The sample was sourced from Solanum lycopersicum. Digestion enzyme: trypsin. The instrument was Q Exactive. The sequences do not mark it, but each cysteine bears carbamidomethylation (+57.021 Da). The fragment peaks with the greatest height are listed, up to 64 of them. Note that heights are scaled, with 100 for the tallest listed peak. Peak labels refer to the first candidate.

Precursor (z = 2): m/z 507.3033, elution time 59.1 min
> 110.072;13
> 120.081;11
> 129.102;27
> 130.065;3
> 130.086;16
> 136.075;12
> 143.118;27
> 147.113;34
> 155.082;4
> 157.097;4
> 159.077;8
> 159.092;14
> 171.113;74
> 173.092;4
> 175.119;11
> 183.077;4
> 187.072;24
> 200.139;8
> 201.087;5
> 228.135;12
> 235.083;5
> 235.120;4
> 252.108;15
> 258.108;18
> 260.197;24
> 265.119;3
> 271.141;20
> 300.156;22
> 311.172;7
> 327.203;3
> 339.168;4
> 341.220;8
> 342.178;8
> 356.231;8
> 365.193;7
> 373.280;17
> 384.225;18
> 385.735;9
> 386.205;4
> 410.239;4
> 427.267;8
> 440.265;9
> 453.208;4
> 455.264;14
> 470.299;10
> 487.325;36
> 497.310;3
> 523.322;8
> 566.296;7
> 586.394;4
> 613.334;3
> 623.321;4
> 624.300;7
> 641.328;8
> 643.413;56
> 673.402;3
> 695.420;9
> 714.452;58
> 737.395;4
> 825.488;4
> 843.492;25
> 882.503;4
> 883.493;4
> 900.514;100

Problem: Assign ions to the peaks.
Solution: 147.113: y1 +K, 260.197: y2 +L, 373.280: y3 +L, 487.325: y4 +N, 586.394: y5 +V, 643.413: y6 +G, 714.452: y7 +A, 843.492: y8 +E, 900.514: y9 +G, 171.113: b2 +LG, 300.156: b3 +E, 641.328: b7, 129.102: y1-H2O, 130.086: y1-NH3, 470.299: y4-NH3, 825.488: y8-H2O, 882.503: y9-H2O, 883.493: y9-NH3, 623.321: b7-H2O, 624.300: b7-NH3, 143.118: a2, 613.334: a7, 157.097: internal GV, 159.077: internal GE-CO, 173.092: internal EA-CO, 183.077: internal EA-H2O, 187.072: internal GE, 200.139: internal NL-CO, 201.087: internal EA, 228.135: internal NL, 258.108: internal GEA, 271.141: internal GVN, 327.203: internal VNL, 341.220: internal NLL, 342.178: internal AGVN, 384.225: internal GVNL

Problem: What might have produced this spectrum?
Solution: LGEAGVNLLK, very high